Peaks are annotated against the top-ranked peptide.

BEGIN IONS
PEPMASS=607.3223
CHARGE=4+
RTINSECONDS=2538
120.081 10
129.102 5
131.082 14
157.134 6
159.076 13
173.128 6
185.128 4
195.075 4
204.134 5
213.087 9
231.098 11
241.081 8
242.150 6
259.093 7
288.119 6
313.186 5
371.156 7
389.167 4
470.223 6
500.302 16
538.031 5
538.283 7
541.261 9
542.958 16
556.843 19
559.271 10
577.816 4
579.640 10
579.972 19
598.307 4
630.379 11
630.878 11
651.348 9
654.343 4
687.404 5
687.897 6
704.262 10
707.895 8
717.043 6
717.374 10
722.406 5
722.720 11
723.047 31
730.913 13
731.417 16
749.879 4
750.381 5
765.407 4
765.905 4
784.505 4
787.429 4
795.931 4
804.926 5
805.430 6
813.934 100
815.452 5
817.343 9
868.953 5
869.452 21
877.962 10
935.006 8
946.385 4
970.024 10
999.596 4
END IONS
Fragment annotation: {"577.816": "y10^2+", "651.348": "y11^2+", "707.895": "y12^2+", "765.407": "y13^2+", "813.934": "y14^2+", "542.958": "y14^3+", "877.962": "y15^2+", "970.024": "y17^2+", "159.076": "b2", "288.119": "b3", "389.167": "b4", "559.271": "b6", "129.102": "y1-H2O", "804.926": "y14-H2O^2+", "868.953": "y15-H2O^2+", "869.452": "y15-NH3^2+", "371.156": "b4-H2O", "470.223": "b5-H2O", "541.261": "b6-H2O", "654.343": "b7-H2O", "131.082": "a2", "157.134": "internal AI-CO", "185.128": "internal AI", "213.087": "internal PD", "231.098": "internal ET", "242.150": "internal IQ", "313.186": "internal AIQ", "120.081": "Imm-F", "765.905": "y13^2+ iso1", "805.430": "y14-H2O^2+ iso1"}
Best hit: SAETVAIQPDIFSHDTQGLLRK
How sure: confident
Modifications: none; Elemental formula: C106H172N30O35; Calculated monoisotopic mass: 2425.2601 Da; Precursor mass error: -0.0 ppm; Bond coverage: 11 of 21; Precursor neutral mass: 2425.260 Da; Order taken from the database: S1-A2, S13-K22

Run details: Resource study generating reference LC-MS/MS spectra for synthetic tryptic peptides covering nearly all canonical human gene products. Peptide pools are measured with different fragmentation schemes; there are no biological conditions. Experimental condition: run type: standard. The peptide ions were fragmented by HCD. No biological sample was used; the peptides were synthesised.